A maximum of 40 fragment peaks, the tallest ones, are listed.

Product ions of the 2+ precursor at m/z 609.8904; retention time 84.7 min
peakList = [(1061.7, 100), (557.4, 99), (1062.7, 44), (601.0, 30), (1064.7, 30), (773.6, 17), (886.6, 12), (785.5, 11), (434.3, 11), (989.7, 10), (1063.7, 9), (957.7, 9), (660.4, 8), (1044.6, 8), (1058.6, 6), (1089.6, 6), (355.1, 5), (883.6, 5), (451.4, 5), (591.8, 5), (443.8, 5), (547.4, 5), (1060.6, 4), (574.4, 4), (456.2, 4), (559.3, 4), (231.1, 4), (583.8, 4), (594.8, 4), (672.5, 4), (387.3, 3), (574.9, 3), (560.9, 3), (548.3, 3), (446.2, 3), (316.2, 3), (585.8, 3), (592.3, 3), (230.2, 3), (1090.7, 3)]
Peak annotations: y3-NH3 at 316.2; b1 at 434.3; y4 at 446.2; b2 at 547.4; y5 at 559.3; prec-H2O²⁺ at 601.0; b3 at 660.4; y6 at 672.5; b4 at 773.6; y7 at 785.5; b5 at 886.6; b6 at 957.7; b7 at 1044.6
Peptide candidates:
1) [+304.2071]-ELLLLASR | 0.99
Elemental formula: C49[13C]7H100N12[15N]2O15 | Error: -0.5 ppm | Explained intensity: 25% | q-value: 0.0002 | From protein: Putative DNA-binding protein (KY5_1255, A0A291Q431) | Position in protein: 184-191

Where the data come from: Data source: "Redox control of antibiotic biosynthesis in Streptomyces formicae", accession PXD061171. Biological source: Streptomyces formicae. Proteolysis: trypsin. Precursors were fragmented using CID; instrument: Orbitrap Eclipse. MS2 resolution: low (0.5 m/z tolerance).